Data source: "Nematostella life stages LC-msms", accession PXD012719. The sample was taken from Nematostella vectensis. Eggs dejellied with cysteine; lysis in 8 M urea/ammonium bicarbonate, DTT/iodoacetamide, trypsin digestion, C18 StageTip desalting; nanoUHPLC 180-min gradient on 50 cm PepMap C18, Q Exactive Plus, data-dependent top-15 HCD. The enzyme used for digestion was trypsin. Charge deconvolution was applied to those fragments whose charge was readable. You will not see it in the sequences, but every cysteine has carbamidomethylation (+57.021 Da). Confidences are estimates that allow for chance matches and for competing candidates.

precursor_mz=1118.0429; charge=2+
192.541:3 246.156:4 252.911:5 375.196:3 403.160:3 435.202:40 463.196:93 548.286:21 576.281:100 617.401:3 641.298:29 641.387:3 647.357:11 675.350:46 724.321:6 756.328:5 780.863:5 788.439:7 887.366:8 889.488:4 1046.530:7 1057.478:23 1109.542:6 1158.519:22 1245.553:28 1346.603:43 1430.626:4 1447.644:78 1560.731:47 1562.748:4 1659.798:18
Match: (pyro)-QFGFLVLTTSTGIMDHEEAR
Chance of being right: 99%
Calculated monoisotopic mass: 2234.0678 Da; Precursor error: +1.6 ppm; Matched intensity: 95%; Bonds covered: 13 of 19; Source protein: 40S ribosomal protein S15a (NEMVEDRAFT_v1g159589, A7RJV0); Organism: Nematostella vectensis; Order not shown by the fragments: Q1-F4, G12-I13, H16-E17, A19-R20
Fragment assignments: 246.16 [y2], 375.20 [y3], 435.20 [a4], 463.20 [b4], 548.29 [a5], 576.28 [b5], 641.30 [y5], 647.36 [a6], 675.35 [b6], 724.32 [y13++], 756.33 [y6], 780.86 [y14++], 788.44 [b7], 887.37 [y7], 889.49 [b8], 1057.48 [y9], 1158.52 [y10], 1245.55 [y11], 1346.60 [y12], 1430.63 [y13-NH3], 1447.64 [y13], 1560.73 [y14], 1659.80 [y15]